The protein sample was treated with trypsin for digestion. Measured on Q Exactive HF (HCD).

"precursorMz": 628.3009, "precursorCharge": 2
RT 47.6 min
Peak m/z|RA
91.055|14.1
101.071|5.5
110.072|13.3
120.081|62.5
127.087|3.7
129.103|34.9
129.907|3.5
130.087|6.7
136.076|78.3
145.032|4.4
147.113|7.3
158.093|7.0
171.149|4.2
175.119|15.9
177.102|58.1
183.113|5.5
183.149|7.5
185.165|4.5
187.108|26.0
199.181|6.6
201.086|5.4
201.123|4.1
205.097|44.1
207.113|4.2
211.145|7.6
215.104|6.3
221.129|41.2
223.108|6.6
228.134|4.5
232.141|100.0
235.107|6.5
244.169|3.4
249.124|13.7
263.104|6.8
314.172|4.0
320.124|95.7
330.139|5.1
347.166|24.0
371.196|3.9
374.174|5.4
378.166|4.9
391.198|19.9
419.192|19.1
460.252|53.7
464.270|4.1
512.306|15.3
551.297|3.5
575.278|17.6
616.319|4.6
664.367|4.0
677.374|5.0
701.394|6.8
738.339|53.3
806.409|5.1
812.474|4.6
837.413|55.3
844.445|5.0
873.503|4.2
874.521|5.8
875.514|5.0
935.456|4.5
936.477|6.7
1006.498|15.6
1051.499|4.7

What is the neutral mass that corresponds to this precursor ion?
Take the m/z, subtract 1.00728, multiply what remains by 2, and you get 1254.587 Da.

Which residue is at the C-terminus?
Arginine (R).

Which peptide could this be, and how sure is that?
GFDVVYDIN[Deamidated]GR, 0.99

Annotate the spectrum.
175.12: y1+ +R | 232.14: y2+ +G | 347.17: y3+ +N[Deamidated] | 460.25: y4+ +I | 575.28: y5+ +D | 738.34: y6+ +Y | 837.41: y7+ +V | 936.48: y8+ +V | 1051.50: y9+ +D | 205.10: b2+ +GF | 320.12: b3+ +D | 419.19: b4+ +V | 158.09: y1-NH3+ | 330.14: y3-NH3+ | 177.10: a2+ | 391.20: a4+ | 187.11: internal-DV-CO | 215.10: internal-DV | 235.11: internal-FD-CO | 263.10: internal-FD | 314.17: internal-DVV | 378.17: internal-VYD | 120.08: Imm-F | 136.08: Imm-Y

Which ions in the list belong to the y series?
y1, y2, y3, y4, y5, y6, y7, y8 and y9.

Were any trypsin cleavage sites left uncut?
No.

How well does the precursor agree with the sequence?
The calculated m/z comes out at 628.3013, for an error of -0.7 ppm.